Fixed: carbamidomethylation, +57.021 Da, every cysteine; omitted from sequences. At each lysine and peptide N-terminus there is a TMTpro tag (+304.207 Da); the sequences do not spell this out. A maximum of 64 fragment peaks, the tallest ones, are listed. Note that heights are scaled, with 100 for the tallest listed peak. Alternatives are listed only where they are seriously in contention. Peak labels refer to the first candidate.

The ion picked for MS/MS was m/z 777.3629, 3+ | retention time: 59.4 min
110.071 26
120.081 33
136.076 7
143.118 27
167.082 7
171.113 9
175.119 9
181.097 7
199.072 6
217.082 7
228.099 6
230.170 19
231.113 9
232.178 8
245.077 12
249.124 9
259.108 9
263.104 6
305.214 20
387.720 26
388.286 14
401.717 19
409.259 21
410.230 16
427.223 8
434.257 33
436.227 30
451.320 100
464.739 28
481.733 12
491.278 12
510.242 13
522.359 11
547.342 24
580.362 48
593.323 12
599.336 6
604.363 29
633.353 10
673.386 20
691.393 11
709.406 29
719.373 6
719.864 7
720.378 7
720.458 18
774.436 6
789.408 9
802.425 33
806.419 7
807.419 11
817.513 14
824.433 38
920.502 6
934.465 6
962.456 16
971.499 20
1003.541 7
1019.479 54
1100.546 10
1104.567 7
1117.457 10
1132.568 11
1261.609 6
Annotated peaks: 451.320 (y1+ +K), 580.362 (y2+ +E), 709.406 (y3+ +E), 824.433 (y4+ +D), 971.499 (y5+ +F), 1100.546 (y6+ +E), 434.257 (b1+ +E), 547.342 (b2+ +L), 604.363 (b3+ +G), 1117.457 (b7+), 691.393 (y3-H2O+), 806.419 (y4-H2O+), 673.386 (b4-H3PO4+), 802.425 (b5-H3PO4+), 962.456 (b6-H3PO4+), 1019.479 (b7-H3PO4+), 1132.568 (b8-H3PO4+), 1261.609 (b9-H3PO4+), 143.118 (LG-CO internal), 171.113 (LG internal), 217.082 (DE-CO internal), 245.077 (DE internal), 263.104 (FD internal), 120.081 (imm F), 305.214 (intact tag)
Likeliest peptide: ELGS(ph)ECGIEFDEEK [99%]
Calculated mass: 2329.0682 Da
Precursor error: -0.6 ppm
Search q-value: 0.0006
Source protein: Dolichyl-diphosphooligosaccharide--protein glycosyltransferase 48 kDa subunit (DDOST, P39656)
Protein positions: 140-153
Organism: Homo sapiens
Measured neutral mass: 2329.067 Da
Residues the ladder does not order: S4-G7

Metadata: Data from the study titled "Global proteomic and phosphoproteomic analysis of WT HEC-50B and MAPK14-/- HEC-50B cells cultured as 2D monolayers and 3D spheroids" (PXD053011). Taxon: Homo sapiens. Sample details: strain: HEC-50B; material: cells; time: 12 days culture; extract: phosphopeptides (Fe-NTA enrichment); mixed conditions: wild type and MAPK14 knockout, 2D monolayer and 3D spheroid; fraction: 4. The enzyme used for digestion was trypsin. The instrument in this experiment was Orbitrap Exploris 480; ions were fragmented by HCD.